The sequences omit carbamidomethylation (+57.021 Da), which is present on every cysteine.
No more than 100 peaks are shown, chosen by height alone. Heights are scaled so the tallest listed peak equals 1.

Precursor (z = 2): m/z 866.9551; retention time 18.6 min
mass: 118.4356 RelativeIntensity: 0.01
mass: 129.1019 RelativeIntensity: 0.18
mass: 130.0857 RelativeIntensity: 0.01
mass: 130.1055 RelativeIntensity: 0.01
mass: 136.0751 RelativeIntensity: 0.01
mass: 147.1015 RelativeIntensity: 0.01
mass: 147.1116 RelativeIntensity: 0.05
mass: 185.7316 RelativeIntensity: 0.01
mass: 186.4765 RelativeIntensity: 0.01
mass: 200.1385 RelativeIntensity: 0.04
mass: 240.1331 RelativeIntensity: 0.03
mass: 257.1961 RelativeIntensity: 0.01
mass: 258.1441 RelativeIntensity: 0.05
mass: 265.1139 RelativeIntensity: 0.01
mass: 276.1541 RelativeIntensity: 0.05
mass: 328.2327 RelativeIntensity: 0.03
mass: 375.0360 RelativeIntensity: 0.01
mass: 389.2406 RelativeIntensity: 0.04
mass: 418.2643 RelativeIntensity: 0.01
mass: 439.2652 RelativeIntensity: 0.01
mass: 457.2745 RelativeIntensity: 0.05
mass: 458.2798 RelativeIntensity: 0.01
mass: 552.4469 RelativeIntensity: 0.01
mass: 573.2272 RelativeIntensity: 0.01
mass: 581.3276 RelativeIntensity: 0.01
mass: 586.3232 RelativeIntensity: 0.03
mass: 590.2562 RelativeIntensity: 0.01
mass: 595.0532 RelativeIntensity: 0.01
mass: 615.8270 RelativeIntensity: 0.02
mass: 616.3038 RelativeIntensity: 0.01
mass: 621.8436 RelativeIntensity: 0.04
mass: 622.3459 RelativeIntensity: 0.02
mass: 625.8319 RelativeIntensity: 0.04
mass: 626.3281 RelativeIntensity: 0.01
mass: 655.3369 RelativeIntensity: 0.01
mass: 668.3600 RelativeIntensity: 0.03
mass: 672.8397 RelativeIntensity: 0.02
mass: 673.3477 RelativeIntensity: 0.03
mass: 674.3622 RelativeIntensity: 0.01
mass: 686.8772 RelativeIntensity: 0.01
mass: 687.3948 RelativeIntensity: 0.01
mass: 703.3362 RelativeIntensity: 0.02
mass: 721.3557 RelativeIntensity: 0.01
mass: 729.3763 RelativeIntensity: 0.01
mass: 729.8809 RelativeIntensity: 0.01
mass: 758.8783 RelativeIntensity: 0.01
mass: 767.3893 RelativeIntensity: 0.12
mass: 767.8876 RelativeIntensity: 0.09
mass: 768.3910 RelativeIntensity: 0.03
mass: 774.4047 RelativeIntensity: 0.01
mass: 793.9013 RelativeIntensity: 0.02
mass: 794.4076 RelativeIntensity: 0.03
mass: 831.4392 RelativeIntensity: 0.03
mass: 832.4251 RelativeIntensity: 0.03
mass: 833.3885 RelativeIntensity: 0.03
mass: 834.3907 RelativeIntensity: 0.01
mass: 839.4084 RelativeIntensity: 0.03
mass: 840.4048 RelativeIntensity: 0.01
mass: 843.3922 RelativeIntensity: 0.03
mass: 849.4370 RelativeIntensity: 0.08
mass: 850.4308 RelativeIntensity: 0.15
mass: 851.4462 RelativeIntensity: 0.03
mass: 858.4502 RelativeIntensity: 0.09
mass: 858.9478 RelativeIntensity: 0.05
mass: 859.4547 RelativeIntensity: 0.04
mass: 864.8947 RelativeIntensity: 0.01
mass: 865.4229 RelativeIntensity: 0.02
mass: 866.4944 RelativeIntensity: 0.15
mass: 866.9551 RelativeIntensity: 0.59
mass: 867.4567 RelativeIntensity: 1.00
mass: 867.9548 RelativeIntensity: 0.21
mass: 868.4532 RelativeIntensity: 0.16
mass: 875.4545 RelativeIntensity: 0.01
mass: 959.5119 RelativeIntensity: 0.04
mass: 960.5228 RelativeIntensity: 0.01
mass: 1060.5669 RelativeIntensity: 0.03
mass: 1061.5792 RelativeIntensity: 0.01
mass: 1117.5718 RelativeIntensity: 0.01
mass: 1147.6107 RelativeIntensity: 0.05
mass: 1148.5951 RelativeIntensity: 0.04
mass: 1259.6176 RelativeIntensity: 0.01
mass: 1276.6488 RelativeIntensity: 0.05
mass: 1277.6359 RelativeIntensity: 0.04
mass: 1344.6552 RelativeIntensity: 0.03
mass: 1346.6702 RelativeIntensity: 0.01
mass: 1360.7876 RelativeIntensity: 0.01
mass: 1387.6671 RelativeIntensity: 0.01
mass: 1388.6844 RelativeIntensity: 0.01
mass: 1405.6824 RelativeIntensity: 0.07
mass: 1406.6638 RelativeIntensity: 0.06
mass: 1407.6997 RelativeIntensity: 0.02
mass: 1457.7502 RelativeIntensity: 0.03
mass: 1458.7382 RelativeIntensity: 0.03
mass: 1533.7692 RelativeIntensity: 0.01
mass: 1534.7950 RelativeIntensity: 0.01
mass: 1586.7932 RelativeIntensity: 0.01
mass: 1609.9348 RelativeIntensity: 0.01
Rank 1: AKKEESTTGNANLLEK - 99%
Modified residues: none
Chemical formula: C72H125N21O28
Monoisotopic mass: 1731.9003 Da
Error: -2.7 ppm
Protein's organism: Homo sapiens
Stretches of unproven order: G9-N10, A11-N12
Fragment annotation: y1-H2O 129.10, y1-NH3 130.09, y1-H2O iso1 130.11, y1 147.11, b2 200.14, int. KK 257.20, y2-H2O 258.14, y2 276.15, b3 328.23, y3 389.24, b4-H2O 439.27, b4 457.27, b4 iso1 458.28, b5 586.32, b12 2+ 616.30, b6-H2O 655.34, b13 2+ 672.84, b6 673.35, y6 687.39, y13 2+ 703.34, b14 2+ 729.38, b14 2+ iso1 729.88, y14-NH3 2+ 758.88, y14 2+ 767.39, y14 2+ iso1 767.89, y14 2+ iso2 768.39, b7 774.40, b15 2+ 793.90, b15 2+ iso1 794.41, y15 2+ 831.44, precursor-NH3 2+ 858.45, precursor-NH3 2+ iso1 858.95, precursor-NH3 2+ iso2 859.45, precursor 2+ 866.96, precursor 2+ iso1 867.46, precursor 2+ iso2 867.95, precursor 2+ iso3 868.45, b8 875.45, y9 959.51, y9 iso1 960.52, y10 1060.57, y10 iso1 1061.58, y11 1147.61, y12-NH3 1259.62, y12 1276.65, b13 1344.66, y13-H2O 1387.67, y13 1405.68, b14 1457.75, y14 1533.77, b15 1586.79

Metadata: The sample under study is from Homo sapiens. Conditions of this sample: extract: whole proteome; method: triplex SILAC (light/medium/heavy), basic reversed-phase fractionation, Q Exactive; silac mix: light lenalidomide 1 uM, medium lenalidomide 10 uM, heavy DMSO; fraction: 10. Peptides were generated by digestion with trypsin. MS/MS fragmentation: HCD.